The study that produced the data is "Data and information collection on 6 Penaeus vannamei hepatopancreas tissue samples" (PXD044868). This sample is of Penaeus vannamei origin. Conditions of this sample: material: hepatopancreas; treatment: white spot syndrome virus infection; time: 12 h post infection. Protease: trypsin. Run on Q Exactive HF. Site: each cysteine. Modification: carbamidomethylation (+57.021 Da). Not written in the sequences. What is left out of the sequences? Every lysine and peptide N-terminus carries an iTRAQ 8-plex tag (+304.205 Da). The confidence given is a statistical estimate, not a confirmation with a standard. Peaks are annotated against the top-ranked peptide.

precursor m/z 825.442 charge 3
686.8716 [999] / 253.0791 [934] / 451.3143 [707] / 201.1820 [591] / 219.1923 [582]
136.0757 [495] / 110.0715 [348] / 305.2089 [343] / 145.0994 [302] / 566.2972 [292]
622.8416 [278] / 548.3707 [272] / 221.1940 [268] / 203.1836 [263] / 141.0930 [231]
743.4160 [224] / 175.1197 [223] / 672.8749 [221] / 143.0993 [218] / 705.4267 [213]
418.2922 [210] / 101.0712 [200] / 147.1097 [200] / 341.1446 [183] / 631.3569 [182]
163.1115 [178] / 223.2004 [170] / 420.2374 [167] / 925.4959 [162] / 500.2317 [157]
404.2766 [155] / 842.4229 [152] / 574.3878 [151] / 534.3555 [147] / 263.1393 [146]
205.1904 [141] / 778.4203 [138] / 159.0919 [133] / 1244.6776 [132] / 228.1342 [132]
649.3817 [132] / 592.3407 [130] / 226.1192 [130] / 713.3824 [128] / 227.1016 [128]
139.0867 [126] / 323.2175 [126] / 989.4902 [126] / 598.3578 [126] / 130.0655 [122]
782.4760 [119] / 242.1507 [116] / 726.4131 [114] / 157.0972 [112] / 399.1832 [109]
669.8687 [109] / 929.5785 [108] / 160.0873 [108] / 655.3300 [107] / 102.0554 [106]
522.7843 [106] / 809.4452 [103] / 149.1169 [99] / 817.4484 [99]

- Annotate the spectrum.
  y1 +K = 451.3143 | y2 +M(+15.99) = 598.3578 | y3 +D = 713.3824 | y4 +E = 842.4229 | y5 +F = 989.4902 | b1 +D = 420.2374 | b6(2+) = 522.7843 | b7(2+) +S = 566.2972 | b8 +L = 1244.6776 | b8(2+) = 622.8416 | b9(2+) +Q = 686.8716 | b10(2+) +L = 743.4160 | y2-CH4SO = 534.3555 | y3-CH4SO = 649.3817 | y4-CH4SO = 778.4203 | y5-CH4SO = 925.4959 | Q immonium = 101.0712 | E immonium = 102.0554

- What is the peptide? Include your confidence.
  DRPIEESLQLFEDM(+15.99)K
ID confidence: almost certain, 99%

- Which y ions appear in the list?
  y1, y2, y3, y4 and y5.

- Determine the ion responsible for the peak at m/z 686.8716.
  m/z 686.8716, ion b9(2+), the first 9 residues (DRPIEESLQ), charge 2+.

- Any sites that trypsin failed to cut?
  No, none.

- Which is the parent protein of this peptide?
  glutamine--tRNA ligase (C7M84_002132, A0A3R7MCN6), residues 368 to 382.